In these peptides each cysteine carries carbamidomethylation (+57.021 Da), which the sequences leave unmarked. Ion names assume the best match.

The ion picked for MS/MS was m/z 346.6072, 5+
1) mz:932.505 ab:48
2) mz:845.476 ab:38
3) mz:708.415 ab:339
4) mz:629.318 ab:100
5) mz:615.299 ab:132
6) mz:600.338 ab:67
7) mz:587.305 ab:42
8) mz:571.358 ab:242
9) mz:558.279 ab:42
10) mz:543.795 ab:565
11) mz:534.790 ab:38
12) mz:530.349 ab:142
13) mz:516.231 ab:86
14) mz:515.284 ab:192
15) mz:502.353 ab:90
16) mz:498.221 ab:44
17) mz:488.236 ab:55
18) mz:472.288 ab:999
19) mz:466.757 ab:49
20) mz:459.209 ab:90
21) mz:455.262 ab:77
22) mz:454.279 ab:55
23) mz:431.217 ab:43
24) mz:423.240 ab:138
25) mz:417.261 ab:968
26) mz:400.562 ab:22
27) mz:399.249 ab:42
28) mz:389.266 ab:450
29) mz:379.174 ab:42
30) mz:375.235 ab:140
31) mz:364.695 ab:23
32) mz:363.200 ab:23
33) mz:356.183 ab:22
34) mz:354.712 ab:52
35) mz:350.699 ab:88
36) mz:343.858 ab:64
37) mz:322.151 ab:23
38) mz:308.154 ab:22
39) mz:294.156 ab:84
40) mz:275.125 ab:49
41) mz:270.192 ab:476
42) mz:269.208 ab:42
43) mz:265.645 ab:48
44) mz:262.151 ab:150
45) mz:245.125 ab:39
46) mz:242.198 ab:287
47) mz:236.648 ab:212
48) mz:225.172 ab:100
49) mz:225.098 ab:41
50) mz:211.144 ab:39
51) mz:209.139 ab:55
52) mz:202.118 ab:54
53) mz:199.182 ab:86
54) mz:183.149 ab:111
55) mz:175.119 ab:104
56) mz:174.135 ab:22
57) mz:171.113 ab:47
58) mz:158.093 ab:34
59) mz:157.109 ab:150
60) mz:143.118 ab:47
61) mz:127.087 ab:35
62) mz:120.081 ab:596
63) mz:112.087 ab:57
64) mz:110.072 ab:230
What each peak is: {"110.072": "immonium H", "112.087": "immonium R-NH3", "120.081": "immonium F", "127.087": "b2-NH3++", "143.118": "internal LG-CO", "157.109": "y1-H2O", "158.093": "y1-NH3", "171.113": "internal LG", "175.119": "y1", "183.149": "internal PL-CO", "211.144": "internal PL", "225.098": "internal SH", "236.648": "y4++", "242.198": "a2", "245.125": "y2-NH3", "262.151": "y2", "270.192": "b2", "275.125": "internal HH", "322.151": "internal PSH", "343.858": "y9+++", "354.712": "y6++", "375.235": "y3", "379.174": "internal GPSH", "389.266": "a3", "400.562": "y11+++", "417.261": "b3", "423.240": "y7++", "454.279": "y4-H2O", "455.262": "y4-NH3", "459.209": "internal PSHH", "466.757": "y8++", "472.288": "y4", "502.353": "a4", "515.284": "y9++", "530.349": "b4", "534.790": "y10-H2O++", "543.795": "y10++", "558.279": "internal PSHHV", "571.358": "y5", "600.338": "y11++", "708.415": "y6", "845.476": "y7", "932.505": "y8"}
Candidate peptides:
1. RIFILGPSHHVPLSR (prob. 99%)
Mass error: +2.8 ppm
Explained intensity: 86%
Cleavages seen: 13 of 14
From protein: Protein MEMO1 (MEMO1, Q9Y316)
Location: 73-87

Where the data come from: The sample was prepared from Homo sapiens. Protease used: trypsin. The experiment used HCD for fragmentation.